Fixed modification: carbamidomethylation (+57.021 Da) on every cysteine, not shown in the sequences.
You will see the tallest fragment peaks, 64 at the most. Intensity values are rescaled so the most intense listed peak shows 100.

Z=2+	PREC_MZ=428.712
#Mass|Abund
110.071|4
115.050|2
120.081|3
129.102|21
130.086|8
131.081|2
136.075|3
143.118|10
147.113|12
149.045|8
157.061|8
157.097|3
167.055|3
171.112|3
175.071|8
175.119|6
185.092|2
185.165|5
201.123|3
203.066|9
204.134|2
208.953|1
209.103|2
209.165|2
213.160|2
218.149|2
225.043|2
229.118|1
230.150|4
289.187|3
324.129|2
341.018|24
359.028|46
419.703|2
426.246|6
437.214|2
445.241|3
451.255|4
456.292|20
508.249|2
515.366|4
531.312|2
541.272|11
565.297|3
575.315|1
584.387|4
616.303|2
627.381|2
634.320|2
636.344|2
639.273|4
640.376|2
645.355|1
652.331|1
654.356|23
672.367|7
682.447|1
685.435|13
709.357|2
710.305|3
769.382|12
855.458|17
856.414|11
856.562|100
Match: SDLDHAAK, 0.99
PTMs: none
Calculated monoisotopic mass: 855.4086 Da
Matched intensity: 31%
Backbone bonds with an ion: 7 of 7
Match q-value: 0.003
Order taken from the database: none
Marked peaks: y_6 = 654.356, y_1-H2O = 129.102, y_7 = 769.382, y_1 = 147.113, y_5 = 541.272, p = 856.414, b_2 = 203.066, a_2 = 175.071, y_1-NH3 = 130.086, y_4 = 426.246, imm H = 110.071, b_6 = 639.273, y_3 = 289.187, y_2-NH3 = 201.123, b_7 = 710.305, y_2 = 218.149, p-H2O^2+ = 419.703, y_6-H2O = 636.344, int. LDHA = 437.214, int. DHA = 324.129

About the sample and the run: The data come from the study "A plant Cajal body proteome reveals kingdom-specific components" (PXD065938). The specimen is from Nicotiana benthamiana. Experimental condition: material: leaf nuclear fractions and isolated Cajal bodies; extract: fluorescence-activated sorted nuclei and particles, crosslink reversed; method: label-free, Orbitrap Exploris 480, top20 HCD; pooled peak list. For digestion, trypsin was used. These are deconvoluted peaks, so an ion of higher charge, the precursor included, can appear at its 1+ m/z.